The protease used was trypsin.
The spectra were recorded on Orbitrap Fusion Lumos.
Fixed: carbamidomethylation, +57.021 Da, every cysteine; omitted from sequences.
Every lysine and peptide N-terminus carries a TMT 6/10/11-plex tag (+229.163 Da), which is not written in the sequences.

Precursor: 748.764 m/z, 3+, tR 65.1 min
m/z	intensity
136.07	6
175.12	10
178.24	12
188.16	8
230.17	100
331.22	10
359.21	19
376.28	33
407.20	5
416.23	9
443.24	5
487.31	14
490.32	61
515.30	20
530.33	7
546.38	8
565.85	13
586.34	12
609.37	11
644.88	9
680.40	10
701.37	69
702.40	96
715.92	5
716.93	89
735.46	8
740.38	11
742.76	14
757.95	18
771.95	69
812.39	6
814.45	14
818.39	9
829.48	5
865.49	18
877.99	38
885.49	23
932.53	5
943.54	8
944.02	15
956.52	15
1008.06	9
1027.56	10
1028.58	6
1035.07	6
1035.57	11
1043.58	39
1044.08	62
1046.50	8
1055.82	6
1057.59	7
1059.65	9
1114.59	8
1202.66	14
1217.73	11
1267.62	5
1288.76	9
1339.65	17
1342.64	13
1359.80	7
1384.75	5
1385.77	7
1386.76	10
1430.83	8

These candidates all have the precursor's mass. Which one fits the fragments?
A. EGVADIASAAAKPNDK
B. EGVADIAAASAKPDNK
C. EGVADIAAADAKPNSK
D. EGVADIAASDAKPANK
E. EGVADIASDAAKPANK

B fits best.

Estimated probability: 99%
Fragment matches: 376.28 = y1+ | 490.32 = y2+ | 702.40 = y4+ | 1059.65 = y5+ | 530.33 = y5++ | 565.85 = y6++ | 1217.73 = y7+ | 609.37 = y7++ | 1288.76 = y8+ | 644.88 = y8++ | 1359.80 = y9+ | 680.40 = y9++ | 1430.83 = y10+ | 715.92 = y10++ | 865.49 = y13++ | 943.54 = y15++ | 359.21 = b1+ | 416.23 = b2+ | 515.30 = b3+ | 586.34 = b4+ | 701.37 = b5+ | 814.45 = b6+ | 885.49 = b7+ | 956.52 = b8+ | 1027.56 = b9+ | 1114.59 = b10+ | 771.95 = b12++ | 877.99 = b14++ | 331.22 = a1+ | 487.31 = a3+ | 742.76 = precursor-H2O+++ | 230.17 = whole tag